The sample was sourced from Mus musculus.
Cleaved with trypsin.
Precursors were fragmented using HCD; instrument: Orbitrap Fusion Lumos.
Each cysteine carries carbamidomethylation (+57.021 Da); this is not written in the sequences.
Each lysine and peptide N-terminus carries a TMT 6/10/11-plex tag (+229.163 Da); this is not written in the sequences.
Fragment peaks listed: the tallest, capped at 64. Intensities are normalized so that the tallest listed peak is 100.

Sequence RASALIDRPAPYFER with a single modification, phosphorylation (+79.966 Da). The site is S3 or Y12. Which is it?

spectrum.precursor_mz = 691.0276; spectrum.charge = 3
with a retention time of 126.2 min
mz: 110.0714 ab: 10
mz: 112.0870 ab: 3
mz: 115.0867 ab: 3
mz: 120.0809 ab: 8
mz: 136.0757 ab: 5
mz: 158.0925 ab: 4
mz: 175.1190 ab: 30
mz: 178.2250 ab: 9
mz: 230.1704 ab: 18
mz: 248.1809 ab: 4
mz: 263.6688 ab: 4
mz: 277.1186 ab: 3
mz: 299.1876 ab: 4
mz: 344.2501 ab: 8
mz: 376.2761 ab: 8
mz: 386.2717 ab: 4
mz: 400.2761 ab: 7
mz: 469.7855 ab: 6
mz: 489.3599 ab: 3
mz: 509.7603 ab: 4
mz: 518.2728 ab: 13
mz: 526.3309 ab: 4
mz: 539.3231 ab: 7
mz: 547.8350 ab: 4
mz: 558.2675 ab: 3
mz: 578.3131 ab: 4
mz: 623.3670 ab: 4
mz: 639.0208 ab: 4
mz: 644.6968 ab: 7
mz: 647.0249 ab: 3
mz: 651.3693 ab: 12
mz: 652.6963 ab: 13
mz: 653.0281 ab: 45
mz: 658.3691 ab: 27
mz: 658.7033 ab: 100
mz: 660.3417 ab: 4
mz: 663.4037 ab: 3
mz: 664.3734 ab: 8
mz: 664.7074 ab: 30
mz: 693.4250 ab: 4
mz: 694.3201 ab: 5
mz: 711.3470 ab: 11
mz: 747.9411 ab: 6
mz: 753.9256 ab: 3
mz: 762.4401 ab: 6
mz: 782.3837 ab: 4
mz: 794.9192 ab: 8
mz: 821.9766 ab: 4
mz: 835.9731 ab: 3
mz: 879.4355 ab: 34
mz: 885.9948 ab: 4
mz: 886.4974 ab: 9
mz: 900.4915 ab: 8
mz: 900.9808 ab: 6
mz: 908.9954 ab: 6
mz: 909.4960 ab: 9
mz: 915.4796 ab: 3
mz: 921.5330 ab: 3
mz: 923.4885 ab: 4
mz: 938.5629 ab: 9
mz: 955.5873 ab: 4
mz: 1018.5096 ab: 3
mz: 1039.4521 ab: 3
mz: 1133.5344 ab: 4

Supporting ion data: y8^2 at 518.2728, y5 at 711.3470 and y7 at 879.4355. Fit: S3, not Y12. The site is S3: RAS[Phospho]ALIDRPAPYFER.

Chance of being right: 0.99
Annotated peaks: 112.09 (immonium R-NH3); 120.08 (immonium F); 136.08 (immonium Y); 158.09 (y1-NH3); 175.12 (y1); 230.17 (whole tag); 263.67 (b3-H3PO4^2); 299.19 (b4-H3PO4^2); 386.27 (b1); 469.79 (b7-H3PO4^2); 518.27 (y8^2); 526.33 (b3-H3PO4); 547.84 (b8-H3PO4^2); 658.37 (precursor-H3PO4^3); 694.32 (y5-NH3); 711.35 (y5); 782.38 (y6); 879.44 (y7); 938.56 (b7-H3PO4); 1133.53 (y9-NH3)